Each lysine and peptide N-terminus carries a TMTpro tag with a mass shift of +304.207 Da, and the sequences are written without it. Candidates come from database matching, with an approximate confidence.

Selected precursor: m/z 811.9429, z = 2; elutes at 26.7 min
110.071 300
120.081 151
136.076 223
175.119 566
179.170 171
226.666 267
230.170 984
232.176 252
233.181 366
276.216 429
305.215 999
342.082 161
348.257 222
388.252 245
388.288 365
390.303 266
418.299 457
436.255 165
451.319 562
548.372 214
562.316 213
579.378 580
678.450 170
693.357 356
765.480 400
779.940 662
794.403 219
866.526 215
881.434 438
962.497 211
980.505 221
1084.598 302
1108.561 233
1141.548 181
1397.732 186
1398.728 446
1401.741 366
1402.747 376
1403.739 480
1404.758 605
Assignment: M[+15.9949]SSMTSVQK, probability 80%; MSSM[+15.9949]TSVQK, probability 15%
Same sequence; the site is what is uncertain.
Precursor neutral mass: 1621.871 Da
Assigned peaks, taking the likeliest candidate: y1 451.319; y2 579.378; y3 678.450; y4 765.480; y5 866.526; y7 1084.598; b3-CH4SO 562.316; b4-CH4SO 693.357; b5-CH4SO 794.403; b6-CH4SO 881.434; b7-CH4SO 980.505; b8-CH4SO 1108.561; parent-CH4SO(2+) 779.940; intact tag 305.215

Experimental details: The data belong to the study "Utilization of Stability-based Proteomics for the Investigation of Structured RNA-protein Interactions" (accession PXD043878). The sample was prepared from Homo sapiens. Conditions of this sample: strain: LNCaP; material: nuclear lysate. Protease for the digest: trypsin. Measured on Orbitrap Exploris 480 (HCD).